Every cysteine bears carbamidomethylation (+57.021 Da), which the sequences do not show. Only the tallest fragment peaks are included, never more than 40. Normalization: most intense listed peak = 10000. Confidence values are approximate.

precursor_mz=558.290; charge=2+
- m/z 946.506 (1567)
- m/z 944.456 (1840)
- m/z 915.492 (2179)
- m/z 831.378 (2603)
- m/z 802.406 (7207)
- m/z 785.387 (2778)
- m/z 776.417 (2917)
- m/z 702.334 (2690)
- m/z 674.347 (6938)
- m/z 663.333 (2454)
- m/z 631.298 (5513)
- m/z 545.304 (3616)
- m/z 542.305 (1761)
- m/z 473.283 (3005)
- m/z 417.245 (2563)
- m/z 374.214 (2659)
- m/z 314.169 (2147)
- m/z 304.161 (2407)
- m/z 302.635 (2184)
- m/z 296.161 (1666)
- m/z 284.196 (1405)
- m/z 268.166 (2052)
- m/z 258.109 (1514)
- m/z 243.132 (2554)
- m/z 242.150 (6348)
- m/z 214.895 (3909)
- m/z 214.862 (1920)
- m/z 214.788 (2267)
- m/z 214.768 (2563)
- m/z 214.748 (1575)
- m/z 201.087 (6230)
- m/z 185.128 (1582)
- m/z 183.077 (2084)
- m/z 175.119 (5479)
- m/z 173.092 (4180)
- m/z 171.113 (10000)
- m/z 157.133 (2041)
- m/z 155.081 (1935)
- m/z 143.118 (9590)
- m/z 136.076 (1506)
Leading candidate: EAIQEQLER
Confidence: confident, 99%
Monoisotopic mass: 1114.5619 Da; Share of listed intensity explained: 38%; Cleavages seen: 7 of 8; Precursor neutral mass: 1114.565 Da
Labelled peaks:
ion	m/z
y1	175.119
y2	304.161
y3	417.245
y4	545.304
y5	674.347
y6	802.406
y7	915.492
b2	201.087
b3	314.169
y6-NH3	785.387
b2-H2O	183.077
b3-H2O	296.161
a2	173.092

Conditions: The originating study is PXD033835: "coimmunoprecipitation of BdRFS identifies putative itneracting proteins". Origin (species): Brachypodium distachyon. Proteolysis: trypsin. The fragmentation method was HCD, and the measurements were made on Q Exactive HF.